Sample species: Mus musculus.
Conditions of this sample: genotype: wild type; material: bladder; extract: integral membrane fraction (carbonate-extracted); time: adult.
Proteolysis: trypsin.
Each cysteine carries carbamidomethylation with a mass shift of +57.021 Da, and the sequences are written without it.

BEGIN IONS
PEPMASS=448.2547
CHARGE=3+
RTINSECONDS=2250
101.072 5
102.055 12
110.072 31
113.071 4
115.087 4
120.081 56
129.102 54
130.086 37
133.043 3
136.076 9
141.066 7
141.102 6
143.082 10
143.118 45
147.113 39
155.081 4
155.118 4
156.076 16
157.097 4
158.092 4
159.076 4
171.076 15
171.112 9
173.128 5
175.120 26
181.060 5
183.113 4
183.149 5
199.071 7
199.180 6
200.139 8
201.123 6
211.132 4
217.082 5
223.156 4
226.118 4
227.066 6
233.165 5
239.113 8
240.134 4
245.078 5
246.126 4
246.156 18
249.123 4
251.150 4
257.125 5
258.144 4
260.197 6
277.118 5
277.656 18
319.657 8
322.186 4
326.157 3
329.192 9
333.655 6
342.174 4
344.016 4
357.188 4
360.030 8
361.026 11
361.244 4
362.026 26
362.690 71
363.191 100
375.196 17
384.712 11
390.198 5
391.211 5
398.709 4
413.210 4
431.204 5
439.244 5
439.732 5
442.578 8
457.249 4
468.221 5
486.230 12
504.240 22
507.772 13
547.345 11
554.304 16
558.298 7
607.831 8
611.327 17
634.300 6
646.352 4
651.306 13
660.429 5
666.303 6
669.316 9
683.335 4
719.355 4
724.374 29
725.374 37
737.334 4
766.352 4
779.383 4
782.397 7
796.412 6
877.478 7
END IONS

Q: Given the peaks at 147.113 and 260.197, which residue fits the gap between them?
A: The gap amounts to 113.084; the matching residue is leucine or isoleucine (L/I) at residue mass 113.084.

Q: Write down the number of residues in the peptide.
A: Length: 12 residues.

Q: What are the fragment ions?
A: 147.113 y1 +K; 260.197 y2 +I; 361.244 y3 +T; 547.345 y5 +VS; 660.429 y6 +I; 877.478 y8 +GC; 439.244 y8^2+; 507.772 y9^2+ +H; 558.298 y10^2+ +T; 607.831 y11^2+ +V; 683.335 b6; 796.412 b7 +I; 398.709 b7^2+; 129.102 y1-18; 130.086 y1-17; 666.303 b6-17; 333.655 b6-17^2+; 779.383 b7-17; 390.198 b7-17^2+; 439.732 b8-17^2+; 442.578 p-17^3+; 110.072 H immonium; 133.043 C(cam) immonium

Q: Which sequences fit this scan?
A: KVTHGCIVSTIK
Certainty: 99%

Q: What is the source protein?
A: Sarcolemmal membrane-associated protein (Slmap, Q3URD3), residues 115 to 126.

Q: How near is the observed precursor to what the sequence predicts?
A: A theoretical m/z of 448.2552 puts the error at -1.2 ppm.

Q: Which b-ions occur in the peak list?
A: b6 and b7.

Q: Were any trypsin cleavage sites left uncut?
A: 1 in total, after K1.